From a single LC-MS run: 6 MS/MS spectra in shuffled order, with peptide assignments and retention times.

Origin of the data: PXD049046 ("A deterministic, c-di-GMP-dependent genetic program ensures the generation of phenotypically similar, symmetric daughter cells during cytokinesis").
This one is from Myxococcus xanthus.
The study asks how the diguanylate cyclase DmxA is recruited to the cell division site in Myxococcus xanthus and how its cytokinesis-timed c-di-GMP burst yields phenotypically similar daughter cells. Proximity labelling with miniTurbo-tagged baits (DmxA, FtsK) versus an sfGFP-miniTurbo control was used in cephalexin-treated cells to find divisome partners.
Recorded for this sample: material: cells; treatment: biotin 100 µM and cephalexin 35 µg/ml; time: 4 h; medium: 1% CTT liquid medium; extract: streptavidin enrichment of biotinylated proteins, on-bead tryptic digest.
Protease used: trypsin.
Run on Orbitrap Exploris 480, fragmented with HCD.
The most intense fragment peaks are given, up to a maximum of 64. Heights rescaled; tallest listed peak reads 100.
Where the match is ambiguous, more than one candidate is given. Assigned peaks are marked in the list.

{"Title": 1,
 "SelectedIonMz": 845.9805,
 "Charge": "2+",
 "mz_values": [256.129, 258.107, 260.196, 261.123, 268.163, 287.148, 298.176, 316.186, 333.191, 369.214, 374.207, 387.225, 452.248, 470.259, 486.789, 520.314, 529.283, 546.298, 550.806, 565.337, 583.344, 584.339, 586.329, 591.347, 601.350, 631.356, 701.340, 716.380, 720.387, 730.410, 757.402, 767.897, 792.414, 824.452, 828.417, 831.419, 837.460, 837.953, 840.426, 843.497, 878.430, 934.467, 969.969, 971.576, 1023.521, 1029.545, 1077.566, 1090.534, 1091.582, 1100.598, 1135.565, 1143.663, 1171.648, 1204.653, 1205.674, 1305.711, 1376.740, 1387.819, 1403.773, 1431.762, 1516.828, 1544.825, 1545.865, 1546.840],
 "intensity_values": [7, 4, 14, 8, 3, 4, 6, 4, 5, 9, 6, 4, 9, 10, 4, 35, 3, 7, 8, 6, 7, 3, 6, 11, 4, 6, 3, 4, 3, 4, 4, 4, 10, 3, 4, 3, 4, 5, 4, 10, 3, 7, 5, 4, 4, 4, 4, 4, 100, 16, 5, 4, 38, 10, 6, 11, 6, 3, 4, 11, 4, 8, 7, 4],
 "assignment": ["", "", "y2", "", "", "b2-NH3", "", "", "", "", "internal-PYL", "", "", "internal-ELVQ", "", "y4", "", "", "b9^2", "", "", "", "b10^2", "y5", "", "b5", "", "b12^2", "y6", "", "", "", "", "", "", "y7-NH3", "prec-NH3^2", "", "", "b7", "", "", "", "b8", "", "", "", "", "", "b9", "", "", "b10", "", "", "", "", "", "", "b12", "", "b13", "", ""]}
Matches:
  FRVVELVQEAPYLK (prob. 0.99)
Likely co-fragmented peptide: TLTATLPTYLNALSGR/2 at m/z 846.47, with b3 316.186, b4 387.225, b6 601.350, y10 1091.582, y12 1305.711, y13 1376.740
Elution time: 33.4 minutes

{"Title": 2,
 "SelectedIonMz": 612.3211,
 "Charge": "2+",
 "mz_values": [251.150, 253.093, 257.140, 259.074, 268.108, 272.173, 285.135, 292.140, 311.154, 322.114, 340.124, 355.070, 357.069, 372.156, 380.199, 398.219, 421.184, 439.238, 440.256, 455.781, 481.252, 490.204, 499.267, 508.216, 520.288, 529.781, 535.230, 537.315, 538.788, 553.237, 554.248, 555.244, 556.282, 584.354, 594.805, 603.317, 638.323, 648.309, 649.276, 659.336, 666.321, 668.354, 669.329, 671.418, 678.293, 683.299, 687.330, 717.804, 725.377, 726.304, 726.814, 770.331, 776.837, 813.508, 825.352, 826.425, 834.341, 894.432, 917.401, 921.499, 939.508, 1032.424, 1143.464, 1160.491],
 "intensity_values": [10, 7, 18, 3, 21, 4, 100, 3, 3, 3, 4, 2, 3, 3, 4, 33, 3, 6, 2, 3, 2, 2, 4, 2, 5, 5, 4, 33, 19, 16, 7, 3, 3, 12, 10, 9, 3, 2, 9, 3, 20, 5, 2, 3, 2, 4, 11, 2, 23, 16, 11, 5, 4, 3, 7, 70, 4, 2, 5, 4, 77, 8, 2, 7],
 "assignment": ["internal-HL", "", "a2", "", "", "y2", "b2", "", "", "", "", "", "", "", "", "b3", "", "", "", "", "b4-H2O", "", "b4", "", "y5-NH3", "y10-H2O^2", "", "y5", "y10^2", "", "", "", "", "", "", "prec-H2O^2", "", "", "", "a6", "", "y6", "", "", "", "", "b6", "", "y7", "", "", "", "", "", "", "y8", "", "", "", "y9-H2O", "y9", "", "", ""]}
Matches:
  FHLTGMPPAPR (prob. 0.99)
Likely co-fragmented peptide: DHSVNLLDTPGHQDFSEDTYR/4 at m/z 612.28, with b2 253.093, b3 340.124, b5 553.237, b6 666.321, y5 683.299, y6 770.331, b8 894.432, y7 917.401, y8 1032.424, y9 1160.491
Elution time: 21.9 minutes

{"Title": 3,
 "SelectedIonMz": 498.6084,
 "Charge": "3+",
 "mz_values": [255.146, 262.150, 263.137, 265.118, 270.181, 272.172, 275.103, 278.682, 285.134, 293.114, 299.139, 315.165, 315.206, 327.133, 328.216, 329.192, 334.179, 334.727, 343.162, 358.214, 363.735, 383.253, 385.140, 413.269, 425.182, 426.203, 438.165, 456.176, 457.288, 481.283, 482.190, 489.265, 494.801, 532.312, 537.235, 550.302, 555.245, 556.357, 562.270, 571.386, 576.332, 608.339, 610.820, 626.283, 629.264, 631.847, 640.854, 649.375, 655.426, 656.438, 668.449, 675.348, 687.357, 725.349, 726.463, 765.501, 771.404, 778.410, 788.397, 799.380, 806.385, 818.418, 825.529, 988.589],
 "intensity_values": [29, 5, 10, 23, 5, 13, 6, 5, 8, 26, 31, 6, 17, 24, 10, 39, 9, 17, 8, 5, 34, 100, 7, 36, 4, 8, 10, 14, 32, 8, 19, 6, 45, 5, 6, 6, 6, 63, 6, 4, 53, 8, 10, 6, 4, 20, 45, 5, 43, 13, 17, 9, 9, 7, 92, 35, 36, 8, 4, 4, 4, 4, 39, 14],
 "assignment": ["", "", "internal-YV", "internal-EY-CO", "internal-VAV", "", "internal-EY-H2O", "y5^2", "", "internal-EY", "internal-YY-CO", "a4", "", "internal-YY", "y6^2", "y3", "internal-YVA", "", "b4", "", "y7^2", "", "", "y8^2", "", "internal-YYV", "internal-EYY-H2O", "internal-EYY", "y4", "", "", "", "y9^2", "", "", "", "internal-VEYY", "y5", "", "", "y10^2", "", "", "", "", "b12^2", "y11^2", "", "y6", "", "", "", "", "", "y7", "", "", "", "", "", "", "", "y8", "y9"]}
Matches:
  GGVEYYVAVVKPGR (prob. 0.99)
Elution time: 21.7 minutes

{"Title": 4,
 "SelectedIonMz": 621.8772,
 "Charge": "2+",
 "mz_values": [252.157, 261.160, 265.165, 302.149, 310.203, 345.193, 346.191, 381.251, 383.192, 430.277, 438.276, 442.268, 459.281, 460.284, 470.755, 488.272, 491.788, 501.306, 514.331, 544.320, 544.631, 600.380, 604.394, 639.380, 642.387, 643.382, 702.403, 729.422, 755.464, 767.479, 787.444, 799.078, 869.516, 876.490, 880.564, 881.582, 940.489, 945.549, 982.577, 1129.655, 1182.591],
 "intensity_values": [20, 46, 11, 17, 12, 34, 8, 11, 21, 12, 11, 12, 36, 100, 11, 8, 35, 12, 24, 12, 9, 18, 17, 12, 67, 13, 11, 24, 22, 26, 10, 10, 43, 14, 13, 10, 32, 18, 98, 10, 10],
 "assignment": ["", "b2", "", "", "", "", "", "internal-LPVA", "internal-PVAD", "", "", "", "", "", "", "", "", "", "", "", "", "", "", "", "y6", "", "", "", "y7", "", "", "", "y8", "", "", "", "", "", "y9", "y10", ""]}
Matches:
  LFLNLPVADLK (prob. 0.99)
Elution time: 35.2 minutes

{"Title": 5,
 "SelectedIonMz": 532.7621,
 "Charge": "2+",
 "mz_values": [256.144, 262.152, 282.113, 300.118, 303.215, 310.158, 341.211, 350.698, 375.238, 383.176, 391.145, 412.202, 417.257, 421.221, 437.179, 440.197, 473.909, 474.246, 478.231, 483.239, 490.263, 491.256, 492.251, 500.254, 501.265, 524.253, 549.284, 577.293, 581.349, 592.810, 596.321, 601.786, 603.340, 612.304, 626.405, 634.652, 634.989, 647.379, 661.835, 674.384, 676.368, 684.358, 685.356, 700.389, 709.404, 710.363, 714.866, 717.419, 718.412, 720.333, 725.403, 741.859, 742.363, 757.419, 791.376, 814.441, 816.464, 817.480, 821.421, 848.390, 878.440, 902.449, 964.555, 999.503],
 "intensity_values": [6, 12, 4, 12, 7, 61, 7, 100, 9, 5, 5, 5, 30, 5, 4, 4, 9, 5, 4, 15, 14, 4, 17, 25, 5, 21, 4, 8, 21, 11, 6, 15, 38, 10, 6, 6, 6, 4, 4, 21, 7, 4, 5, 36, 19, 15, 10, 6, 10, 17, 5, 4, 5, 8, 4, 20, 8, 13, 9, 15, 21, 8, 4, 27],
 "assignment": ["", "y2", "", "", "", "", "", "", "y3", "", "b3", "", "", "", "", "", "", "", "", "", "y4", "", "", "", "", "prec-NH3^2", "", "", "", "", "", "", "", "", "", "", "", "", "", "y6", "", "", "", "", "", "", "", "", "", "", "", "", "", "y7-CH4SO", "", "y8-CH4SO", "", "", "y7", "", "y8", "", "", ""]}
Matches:
  WGM(+15.99)AIDLSR (prob. 0.99)
Elution time: 23.0 minutes

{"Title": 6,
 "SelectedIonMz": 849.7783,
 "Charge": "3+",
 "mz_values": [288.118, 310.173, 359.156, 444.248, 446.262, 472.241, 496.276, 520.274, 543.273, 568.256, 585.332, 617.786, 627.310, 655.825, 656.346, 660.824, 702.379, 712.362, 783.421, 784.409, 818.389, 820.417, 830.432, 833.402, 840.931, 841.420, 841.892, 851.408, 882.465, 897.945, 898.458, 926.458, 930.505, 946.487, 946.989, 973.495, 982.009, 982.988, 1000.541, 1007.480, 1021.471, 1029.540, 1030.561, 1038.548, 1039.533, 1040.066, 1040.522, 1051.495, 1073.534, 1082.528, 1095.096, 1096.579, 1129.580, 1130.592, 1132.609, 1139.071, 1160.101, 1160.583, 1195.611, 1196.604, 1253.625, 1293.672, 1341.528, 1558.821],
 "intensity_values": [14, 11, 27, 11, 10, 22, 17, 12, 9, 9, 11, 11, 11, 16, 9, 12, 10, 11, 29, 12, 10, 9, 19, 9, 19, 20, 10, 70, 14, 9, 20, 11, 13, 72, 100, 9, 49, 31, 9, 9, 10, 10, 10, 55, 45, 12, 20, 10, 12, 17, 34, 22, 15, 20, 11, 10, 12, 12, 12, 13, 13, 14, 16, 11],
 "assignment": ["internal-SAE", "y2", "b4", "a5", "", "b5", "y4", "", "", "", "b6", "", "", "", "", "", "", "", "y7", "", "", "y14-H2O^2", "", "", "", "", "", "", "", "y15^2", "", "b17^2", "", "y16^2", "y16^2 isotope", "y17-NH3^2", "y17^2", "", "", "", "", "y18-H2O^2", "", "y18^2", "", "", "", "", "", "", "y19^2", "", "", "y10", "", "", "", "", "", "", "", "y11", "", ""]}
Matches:
  ASAELLAPHVQHYTFVSSISVYK (prob. 0.98)
Elution time: 29.5 minutes